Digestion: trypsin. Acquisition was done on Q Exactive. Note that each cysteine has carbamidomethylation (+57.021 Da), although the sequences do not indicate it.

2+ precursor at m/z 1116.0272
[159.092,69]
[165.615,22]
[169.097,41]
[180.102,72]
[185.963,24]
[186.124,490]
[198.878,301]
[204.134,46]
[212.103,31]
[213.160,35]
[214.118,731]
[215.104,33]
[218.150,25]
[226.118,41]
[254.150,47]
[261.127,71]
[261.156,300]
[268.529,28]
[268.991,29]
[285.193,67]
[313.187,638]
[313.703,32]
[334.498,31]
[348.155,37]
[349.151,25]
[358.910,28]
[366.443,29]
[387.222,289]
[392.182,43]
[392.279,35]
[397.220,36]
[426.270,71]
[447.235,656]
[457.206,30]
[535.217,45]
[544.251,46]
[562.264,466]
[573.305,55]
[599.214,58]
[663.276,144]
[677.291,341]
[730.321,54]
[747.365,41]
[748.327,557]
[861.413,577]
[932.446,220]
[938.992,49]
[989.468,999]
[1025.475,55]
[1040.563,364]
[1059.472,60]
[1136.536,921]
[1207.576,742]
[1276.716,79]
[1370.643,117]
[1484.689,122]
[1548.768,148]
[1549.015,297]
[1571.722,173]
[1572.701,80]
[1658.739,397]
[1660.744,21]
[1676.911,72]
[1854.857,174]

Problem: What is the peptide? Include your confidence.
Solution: NVVLM(+15.99)SSNYAFGALADDWGGK (confident)

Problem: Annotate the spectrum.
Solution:
m/z 159.09: W immonium
m/z 186.12: a2
m/z 204.13: y2
m/z 213.16: internal VL
m/z 214.12: b2
m/z 261.13: internal LM(+15.99)
m/z 261.16: y3
m/z 285.19: a3
m/z 313.19: b3
m/z 349.15: internal NYA
m/z 426.27: b4
m/z 447.24: y4
m/z 544.25: y5-H2O
m/z 562.26: y5
m/z 573.31: b5
m/z 677.29: y6
m/z 730.32: y7-H2O
m/z 747.37: b7
m/z 748.33: y7
m/z 861.41: b8
m/z 932.45: y9
m/z 989.47: y10
m/z 1136.54: y11
m/z 1207.58: y12
m/z 1370.64: b13
m/z 1484.69: y14
m/z 1571.72: y15
m/z 1658.74: y16
m/z 1854.86: y18-CH4SO

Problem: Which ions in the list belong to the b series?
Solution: b2, b3, b4, b5, b7, b8 and b13.